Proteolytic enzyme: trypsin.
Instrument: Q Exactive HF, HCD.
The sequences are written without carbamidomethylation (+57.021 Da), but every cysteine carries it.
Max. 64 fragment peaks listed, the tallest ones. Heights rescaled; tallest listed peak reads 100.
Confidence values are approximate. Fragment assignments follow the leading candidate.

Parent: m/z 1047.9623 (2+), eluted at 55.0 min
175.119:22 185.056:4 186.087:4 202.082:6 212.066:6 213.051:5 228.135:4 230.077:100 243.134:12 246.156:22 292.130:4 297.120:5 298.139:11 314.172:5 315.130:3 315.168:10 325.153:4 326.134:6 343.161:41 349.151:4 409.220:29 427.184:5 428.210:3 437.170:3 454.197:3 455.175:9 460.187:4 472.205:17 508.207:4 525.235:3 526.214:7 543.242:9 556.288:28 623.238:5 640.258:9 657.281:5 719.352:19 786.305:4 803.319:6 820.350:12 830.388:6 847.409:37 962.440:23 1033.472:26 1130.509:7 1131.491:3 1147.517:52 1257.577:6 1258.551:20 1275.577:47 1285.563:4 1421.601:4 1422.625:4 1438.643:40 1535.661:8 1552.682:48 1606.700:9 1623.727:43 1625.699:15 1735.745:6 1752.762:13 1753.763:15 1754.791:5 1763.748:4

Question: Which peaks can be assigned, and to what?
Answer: 175.119 [y1+ +R]; 246.156 [y2+ +A]; 409.220 [y3+ +Y]; 556.288 [y4+ +F]; 719.352 [y5+ +Y]; 847.409 [y6+ +Q]; 962.440 [y7+ +D]; 1033.472 [y8+ +A]; 1147.517 [y9+ +N]; 1275.577 [y10+ +Q]; 1438.643 [y11+ +Y]; 1552.682 [y12+ +N]; 1623.727 [y13+ +A]; 1752.762 [y14+ +E]; 230.077 [b2+ +DN]; 343.161 [b3+ +L]; 472.205 [b4+ +E]; 543.242 [b5+ +A]; 657.281 [b6+ +N]; 820.350 [b7+ +Y]; 830.388 [y6-NH3+]; 1258.551 [y10-NH3+]; 1421.601 [y11-NH3+]; 1535.661 [y12-NH3+]; 1606.700 [y13-NH3+]; 1735.745 [y14-NH3+]; 212.066 [b2-H2O+]; 213.051 [b2-NH3+]; 325.153 [b3-H2O+]; 326.134 [b3-NH3+]; 454.197 [b4-H2O+]; 455.175 [b4-NH3+]; 525.235 [b5-H2O+]; 526.214 [b5-NH3+]; 640.258 [b6-NH3+]; 803.319 [b7-NH3+]; 202.082 [a2+]; 315.168 [a3+]; 186.087 [int AN]; 228.135 [int NL]; 243.134 [int LE]; 292.130 [int YQ]; 297.120 [int EAN-H2O]; 314.172 [int LEA]; 315.130 [int EAN]; 349.151 [int ANY]; 1753.763 [y14+ iso1]

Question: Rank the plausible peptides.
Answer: DNLEANYQNADQYFYAR
Conf.: 0.99